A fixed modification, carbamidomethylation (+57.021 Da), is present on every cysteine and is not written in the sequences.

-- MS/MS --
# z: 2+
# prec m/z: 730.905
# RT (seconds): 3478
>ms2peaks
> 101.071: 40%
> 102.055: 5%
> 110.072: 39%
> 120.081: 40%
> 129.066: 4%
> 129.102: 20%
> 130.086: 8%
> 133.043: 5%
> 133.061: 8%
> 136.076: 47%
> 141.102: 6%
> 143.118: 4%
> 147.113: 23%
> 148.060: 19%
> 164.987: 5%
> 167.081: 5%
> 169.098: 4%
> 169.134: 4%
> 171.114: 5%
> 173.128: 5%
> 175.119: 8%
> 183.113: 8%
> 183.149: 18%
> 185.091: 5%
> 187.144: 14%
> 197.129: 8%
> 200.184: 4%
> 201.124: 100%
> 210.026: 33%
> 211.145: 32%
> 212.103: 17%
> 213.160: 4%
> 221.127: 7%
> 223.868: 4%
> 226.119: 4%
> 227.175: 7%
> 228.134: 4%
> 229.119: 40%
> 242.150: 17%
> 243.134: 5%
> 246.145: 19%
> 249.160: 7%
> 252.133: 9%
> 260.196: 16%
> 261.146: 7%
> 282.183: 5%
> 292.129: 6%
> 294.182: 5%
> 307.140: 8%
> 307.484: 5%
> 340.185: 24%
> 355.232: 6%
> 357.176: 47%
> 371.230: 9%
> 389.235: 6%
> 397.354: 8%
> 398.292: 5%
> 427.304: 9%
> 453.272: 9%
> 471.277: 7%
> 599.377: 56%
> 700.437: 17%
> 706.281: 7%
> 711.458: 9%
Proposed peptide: DLQLYQTPLELK
Reliability: 0.99
Also possible: none
Modifications: none | Share of listed intensity explained: 48% | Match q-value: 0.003 | Organism: Mus musculus | Observed mass: 1459.795 Da | Order not fixed by the main ion series: D1-L2, L4-T7, P8-L9
Peak identities: 147.113 (y(1)) | 260.196 (y(2)) | 389.235 (y(3)) | 599.377 (y(5)) | 229.119 (b(2)) | 357.176 (b(3)) | 129.102 (y(1)-H2O) | 130.086 (y(1)-NH3) | 371.230 (y(3)-H2O) | 201.124 (a(2)) | 340.185 (internal PLE) | 355.232 (internal LQL) | 453.272 (internal PLEL) | 101.071 (Q immonium) | 102.055 (E immonium) | 136.076 (Y immonium)

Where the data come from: Organism(s): Mus musculus. Enzymatic digestion was performed using trypsin. MS instrument: Q Exactive HF.